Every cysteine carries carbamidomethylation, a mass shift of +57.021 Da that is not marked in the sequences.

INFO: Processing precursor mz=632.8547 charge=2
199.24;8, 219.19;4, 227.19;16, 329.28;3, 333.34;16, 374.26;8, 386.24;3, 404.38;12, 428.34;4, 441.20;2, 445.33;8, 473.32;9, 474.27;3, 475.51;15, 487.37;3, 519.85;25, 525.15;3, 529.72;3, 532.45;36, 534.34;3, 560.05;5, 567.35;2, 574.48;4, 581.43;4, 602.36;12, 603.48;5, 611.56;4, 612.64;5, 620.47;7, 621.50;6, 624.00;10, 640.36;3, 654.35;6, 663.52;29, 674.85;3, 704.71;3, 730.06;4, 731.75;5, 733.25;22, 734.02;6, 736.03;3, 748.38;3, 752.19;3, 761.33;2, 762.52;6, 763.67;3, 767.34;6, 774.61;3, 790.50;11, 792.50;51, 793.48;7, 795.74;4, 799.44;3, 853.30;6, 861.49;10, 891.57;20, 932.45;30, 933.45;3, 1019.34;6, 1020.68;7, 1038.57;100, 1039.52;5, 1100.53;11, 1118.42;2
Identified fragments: {"a2": 199.24, "b2": 227.19, "y3": 333.34, "b3": 374.26, "y4-H2O": 386.24, "y4": 404.38, "a4": 445.33, "b4": 473.32, "b4 M+1": 474.27, "y5": 475.51, "y10^2": 519.85, "y6": 532.45, "a5": 574.48, "b5": 602.36, "b5 M+1": 603.48, "prec-H2O^2": 624.00, "y7": 663.52, "b6": 733.25, "a7": 762.52, "b7": 790.50, "y8": 792.50, "y8 M+1": 793.48, "b8": 861.49, "y9": 891.57, "b9": 932.45, "b9 M+1": 933.45, "y10-H2O": 1020.68, "y10": 1038.57, "y10 M+1": 1039.52, "b11-H2O": 1100.53}
Possible peptides: {"LIFVEMGAASVK": "99%"}
Elemental formula: C58H97N13O16S
Precursor mass error: +4.1 ppm
Precursor neutral mass: 1263.695 Da
Residues the ladder does not order: S10-K12

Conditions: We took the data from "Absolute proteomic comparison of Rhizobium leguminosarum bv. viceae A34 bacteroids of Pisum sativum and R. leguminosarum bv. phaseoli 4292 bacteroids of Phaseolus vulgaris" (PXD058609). Experimental condition: material: root nodule bacteroids. enzyme=trypsin. Instrument: LTQ Orbitrap, CID. Low-resolution MS/MS; allow 0.5 m/z on fragment masses.